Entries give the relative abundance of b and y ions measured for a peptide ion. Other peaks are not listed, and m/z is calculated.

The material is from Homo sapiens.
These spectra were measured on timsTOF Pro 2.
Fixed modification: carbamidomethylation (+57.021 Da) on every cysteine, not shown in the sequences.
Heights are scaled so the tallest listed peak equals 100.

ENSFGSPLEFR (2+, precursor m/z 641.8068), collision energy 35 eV
<peaks>
244.09,14 <b2>
322.19,9 <y2>
331.12,11 <b3>
451.23,14 <y3>
478.19,8 <b4>
535.21,5 <b5>
564.31,19 <y4>
622.25,8 <b6>
661.37,85 <y5>
748.40,51 <y6>
805.42,100 <y7>
952.49,20 <y8>
1039.52,31 <y9>
1153.56,5 <y10>
</peaks>

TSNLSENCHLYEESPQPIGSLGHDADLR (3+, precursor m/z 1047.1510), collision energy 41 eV
<peaks>
303.13,66 <b3>
363.68,74 <y6^2>
625.83,100 <y12^2>
632.29,29 <b6>
781.90,13 <y15^2>
783.37,46 <y7>
832.85,53 <b14^2>
881.37,43 <b15^2>
983.49,27 <y9>
992.47,46 <y18^2>
1040.51,36 <y10>
1049.02,61 <y19^2>
1050.47,58 <b18^2>
1156.51,34 <b10>
1250.65,48 <y12>
1426.62,58 <b26^2>
</peaks>

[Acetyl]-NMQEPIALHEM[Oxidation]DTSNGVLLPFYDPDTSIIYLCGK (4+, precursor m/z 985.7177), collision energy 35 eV
<peaks>
364.16,60 <y3>
633.82,85 <y11^2>
640.31,51 <y5>
691.34,100 <y12^2>
753.40,73 <y6>
772.87,25 <y13^2>
866.48,73 <y7>
894.93,76 <y15^2>
951.47,98 <y16^2>
953.51,42 <y8>
1266.64,57 <y11>
1381.67,23 <y12>
1568.67,4 <b13>
</peaks>

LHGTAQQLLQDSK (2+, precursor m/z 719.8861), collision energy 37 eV
<peaks>
251.15,23 <b2>
308.17,27 <b3>
349.17,46 <y3>
409.22,100 <b4>
477.23,33 <y4>
480.26,23 <b5>
590.31,33 <y5>
608.32,27 <b6>
703.40,23 <y6>
736.37,17 <b7>
831.46,39 <y7>
849.46,62 <b8>
959.52,37 <y8>
962.54,23 <b9>
1030.55,38 <y9>
1090.60,43 <b10>
1131.60,18 <y10>
1188.62,80 <y11>
1205.63,35 <b11>
1292.66,23 <b12>
1325.68,39 <y12>
</peaks>

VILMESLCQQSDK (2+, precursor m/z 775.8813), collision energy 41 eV
<peaks>
326.24,100 <b3>
349.17,68 <y3>
477.23,98 <y4>
586.33,61 <b5>
605.29,67 <y5>
765.32,55 <y6>
878.40,52 <y7>
965.44,65 <y8>
1074.53,25 <b9>
1094.48,83 <y9>
1225.52,70 <y10>
1338.60,28 <y11>
</peaks>

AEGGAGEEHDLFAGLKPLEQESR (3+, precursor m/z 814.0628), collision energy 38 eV
<peaks>
262.15,46 <y2>
429.72,61 <y7^2>
493.77,39 <y8^2>
519.25,26 <y4>
614.34,57 <y11^2>
648.29,100 <y5>
687.87,46 <y12^2>
727.83,42 <b15^2>
744.41,35 <y13^2>
761.38,40 <y6>
858.43,66 <y7>
870.46,54 <y15^2>
934.98,52 <y16^2>
953.36,47 <b10>
1028.01,47 <y18^2>
1063.53,31 <y19^2>
1066.44,16 <b11>
1090.02,49 <b21^2>
1120.55,41 <y21^2>
1156.63,14 <y10>
1185.07,50 <y22^2>
1213.51,20 <b12>
1227.67,33 <y11>
1374.74,17 <y12>
1454.65,30 <b15>
</peaks>

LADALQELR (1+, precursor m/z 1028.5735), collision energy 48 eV
<peaks>
288.20,58 <y2>
417.25,54 <y3>
484.28,48 <b5>
545.30,55 <y4>
612.34,83 <b6>
658.39,41 <y5>
729.43,55 <y6>
844.45,100 <y7>
</peaks>

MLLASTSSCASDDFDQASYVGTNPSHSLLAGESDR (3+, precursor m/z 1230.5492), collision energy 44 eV
<peaks>
617.33,84 <b6>
634.28,80 <y6>
770.87,78 <y15^2>
791.40,70 <b8>
980.97,100 <y19^2>
1224.52,33 <b12>
1233.56,47 <y23^2>
1334.59,74 <y25^2>
</peaks>

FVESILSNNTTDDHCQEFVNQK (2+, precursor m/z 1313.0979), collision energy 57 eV
<peaks>
389.21,92 <y3>
488.28,66 <y4>
576.30,100 <b5>
635.35,25 <y5>
689.39,50 <b6>
892.45,78 <y7>
1004.50,9 <b9>
1052.48,48 <y8>
1189.54,16 <y9>
</peaks>